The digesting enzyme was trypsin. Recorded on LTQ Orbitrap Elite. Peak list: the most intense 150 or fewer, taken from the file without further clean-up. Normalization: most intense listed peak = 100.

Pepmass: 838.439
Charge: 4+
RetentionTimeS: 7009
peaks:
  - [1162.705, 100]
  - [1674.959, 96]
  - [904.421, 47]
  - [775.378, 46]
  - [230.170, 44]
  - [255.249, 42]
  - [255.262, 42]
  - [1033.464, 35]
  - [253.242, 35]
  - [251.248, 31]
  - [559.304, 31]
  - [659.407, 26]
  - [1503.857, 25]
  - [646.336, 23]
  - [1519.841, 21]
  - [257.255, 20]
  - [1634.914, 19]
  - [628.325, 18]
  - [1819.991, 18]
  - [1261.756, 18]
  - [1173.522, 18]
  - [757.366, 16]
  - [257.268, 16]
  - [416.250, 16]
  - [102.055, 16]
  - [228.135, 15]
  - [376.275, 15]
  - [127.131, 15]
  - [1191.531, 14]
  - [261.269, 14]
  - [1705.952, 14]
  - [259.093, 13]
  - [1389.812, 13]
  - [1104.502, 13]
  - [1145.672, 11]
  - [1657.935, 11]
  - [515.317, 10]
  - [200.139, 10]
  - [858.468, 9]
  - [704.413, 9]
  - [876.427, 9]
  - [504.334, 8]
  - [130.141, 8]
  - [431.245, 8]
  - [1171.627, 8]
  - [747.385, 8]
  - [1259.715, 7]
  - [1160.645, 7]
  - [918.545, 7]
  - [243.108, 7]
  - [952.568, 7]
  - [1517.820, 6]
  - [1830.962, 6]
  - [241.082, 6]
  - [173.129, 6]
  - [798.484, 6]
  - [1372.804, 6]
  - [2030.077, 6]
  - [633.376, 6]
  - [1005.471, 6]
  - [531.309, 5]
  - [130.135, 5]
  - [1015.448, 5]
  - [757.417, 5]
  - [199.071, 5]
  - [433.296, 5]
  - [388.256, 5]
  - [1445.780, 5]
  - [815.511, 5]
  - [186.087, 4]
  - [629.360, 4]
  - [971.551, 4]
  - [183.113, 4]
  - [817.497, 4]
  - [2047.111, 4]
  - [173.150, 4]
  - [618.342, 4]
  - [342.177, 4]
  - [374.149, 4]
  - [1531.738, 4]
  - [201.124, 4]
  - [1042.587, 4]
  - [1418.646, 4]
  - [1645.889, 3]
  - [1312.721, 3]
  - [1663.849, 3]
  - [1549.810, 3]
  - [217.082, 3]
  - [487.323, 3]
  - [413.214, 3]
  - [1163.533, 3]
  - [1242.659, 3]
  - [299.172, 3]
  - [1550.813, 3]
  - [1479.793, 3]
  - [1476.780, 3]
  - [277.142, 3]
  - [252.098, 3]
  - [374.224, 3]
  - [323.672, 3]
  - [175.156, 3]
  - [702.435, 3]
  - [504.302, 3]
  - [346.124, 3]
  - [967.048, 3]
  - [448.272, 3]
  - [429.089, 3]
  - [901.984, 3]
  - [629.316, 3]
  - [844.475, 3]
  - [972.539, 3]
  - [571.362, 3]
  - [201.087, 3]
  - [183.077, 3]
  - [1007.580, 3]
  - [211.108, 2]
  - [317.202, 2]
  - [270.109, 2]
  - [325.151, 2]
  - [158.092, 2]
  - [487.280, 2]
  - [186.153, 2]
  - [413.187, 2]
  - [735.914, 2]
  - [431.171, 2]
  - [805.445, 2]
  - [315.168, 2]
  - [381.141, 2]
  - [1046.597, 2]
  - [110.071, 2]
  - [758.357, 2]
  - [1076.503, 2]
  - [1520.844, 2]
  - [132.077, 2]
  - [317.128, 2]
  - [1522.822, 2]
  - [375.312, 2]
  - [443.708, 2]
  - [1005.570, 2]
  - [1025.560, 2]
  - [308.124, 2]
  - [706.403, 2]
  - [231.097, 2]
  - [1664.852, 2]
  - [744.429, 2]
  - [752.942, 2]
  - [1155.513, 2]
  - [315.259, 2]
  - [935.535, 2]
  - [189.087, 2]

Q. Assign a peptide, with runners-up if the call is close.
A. (tmt)-SGGQSEEEASLNLNAMNQVPLHRPWK(tmt) - confident

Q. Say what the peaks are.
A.
* 376.275 = y1 +K(tmt)
* 659.407 = y3 +PW
* 815.511 = y4 +R
* 952.568 = y5 +H
* 1162.705 = y7 +PL
* 1634.914 = y11
* 1705.952 = y12 +A
* 1819.991 = y13 +N
* 967.048 = y14++ +L
* 2047.111 = y15 +N
* 317.202 = b1 +(tmt)-S
* 374.224 = b2 +G
* 431.245 = b3 +G
* 559.304 = b4 +Q
* 646.336 = b5 +S
* 775.378 = b6 +E
* 904.421 = b7 +E
* 1033.464 = b8 +E
* 1104.502 = b9 +A
* 1191.531 = b10 +S
* 1418.646 = b12 +LN
* 1531.738 = b13 +L
* 798.484 = y4-NH3
* 935.535 = y5-NH3
* 1145.672 = y7-NH3
* 1372.804 = y9-NH3
* 901.984 = y13-NH3++
* 2030.077 = y15-NH3
* 628.325 = b5-H2O
* 757.366 = b6-H2O
* 758.357 = b6-NH3
* 1015.448 = b8-H2O
* 1173.522 = b10-H2O
* 531.309 = a4
* 618.342 = a5
* 747.385 = a6
* 876.427 = a7
* 1005.471 = a8
* 1076.503 = a9
* 1163.533 = a10
* 158.092 = int GQ-CO
* 173.129 = int SL-CO
* 183.077 = int EA-H2O
* 183.113 = int SL-H2O
* 186.087 = int GQ
* 189.087 = int SE-CO
* 199.071 = int SE-H2O
* 200.139 = int LN-CO
* 201.087 = int EA
* 201.124 = int SL
* 217.082 = int SE
* 228.135 = int LN
* 231.097 = int EE-CO
* 241.082 = int EE-H2O
* 243.108 = int NQ
* 259.093 = int EE
* 299.172 = int LNA
* 315.168 = int SLN
* 317.128 = int NAM
* 342.177 = int NLN
* 346.124 = int SEE
* 374.149 = int MNQ
* 413.214 = int NLNA
* 431.171 = int NAMN
* 504.302 = int PLHR
* 102.055 = immonium E
* 110.071 = immonium H
* 230.170 = tag ion
* 127.131 = reporter ion
* 130.135 = reporter ion
* 130.141 = reporter ion

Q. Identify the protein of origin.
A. Fructose-bisphosphate aldolase (A0A3Q2EIU3), residues 273 to 298; the same sequence is also encoded elsewhere (other genes: 1).

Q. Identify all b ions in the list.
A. b1, b2, b3, b4, b5, b6, b7, b8, b9, b10, b12 and b13.

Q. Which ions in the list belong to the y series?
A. y1, y3, y4, y5, y7, y11, y12, y13, y14 and y15.

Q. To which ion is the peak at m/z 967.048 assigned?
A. The peak at m/z 967.048 is y14++: the last 14 residues (LNAMNQVPLHRPWK), charge 2+.